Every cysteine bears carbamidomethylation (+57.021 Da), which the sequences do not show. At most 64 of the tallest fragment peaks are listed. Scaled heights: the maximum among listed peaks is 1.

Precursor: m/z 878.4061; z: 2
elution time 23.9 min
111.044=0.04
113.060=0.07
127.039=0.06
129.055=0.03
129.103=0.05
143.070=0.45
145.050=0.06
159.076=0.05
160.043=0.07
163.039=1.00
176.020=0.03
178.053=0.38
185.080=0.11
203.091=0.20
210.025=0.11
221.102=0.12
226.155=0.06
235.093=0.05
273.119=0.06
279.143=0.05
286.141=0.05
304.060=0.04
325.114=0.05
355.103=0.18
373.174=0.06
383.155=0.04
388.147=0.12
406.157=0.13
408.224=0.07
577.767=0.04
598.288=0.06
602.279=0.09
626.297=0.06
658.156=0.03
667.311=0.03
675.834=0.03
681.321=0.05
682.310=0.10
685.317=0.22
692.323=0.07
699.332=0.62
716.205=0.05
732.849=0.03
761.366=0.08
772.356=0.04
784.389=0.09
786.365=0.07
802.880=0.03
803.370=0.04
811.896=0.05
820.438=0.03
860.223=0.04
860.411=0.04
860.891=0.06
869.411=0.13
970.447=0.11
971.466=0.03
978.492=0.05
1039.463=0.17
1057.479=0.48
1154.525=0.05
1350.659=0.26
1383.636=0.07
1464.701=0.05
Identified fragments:
* 235.093 = y2 +TD
* 406.157 = y4 +NG
* 602.279 = y6 +PV
* 699.332 = y7 +P
* 786.365 = y8 +S
* 1383.636 = y14
* 692.323 = y14^2
* 286.141 = b3 +GDL
* 373.174 = b4 +S
* 784.389 = b8
* 970.447 = b10 +GE
* 1057.479 = b11 +S
* 1154.525 = b12 +P
* 577.767 = b12^2
* 626.297 = b13^2 +P
* 1350.659 = b14 +V
* 675.834 = b14^2
* 1464.701 = b15 +N
* 732.849 = b15^2
* 761.366 = b16^2 +G
* 811.896 = b17^2 +T
* 388.147 = y4-18
* 681.321 = y7-18
* 682.310 = y7-17
* 1039.463 = b11-18
* 667.311 = b14-17^2
* 802.880 = b17-18^2
* 803.370 = b17-17^2
* 869.411 = prec-18^2
* 159.076 = int. GT
* 226.155 = int. PK
* 273.119 = int. NGT
* 408.224 = int. PPVN
* 598.288 = int. PKGEGE
What it could be:
- GDLSPKGEGESPPVNGTD	99%
Modifications: none
Monoisotopic mass: 1754.7959 Da
Mass error: +1.0 ppm
Intensity explained: 48%
Cleavages seen: 11 of 17
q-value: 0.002
Organism: Homo sapiens
Order taken from the database: G1-L3, P5-E8, G9-E10

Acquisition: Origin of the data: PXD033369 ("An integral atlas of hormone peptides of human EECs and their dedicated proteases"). The sample was obtained from Homo sapiens. Recorded for this sample: genotype: CPE knockout. The peptides went into the measurement without being digested by a protease. Run on Orbitrap Exploris 480.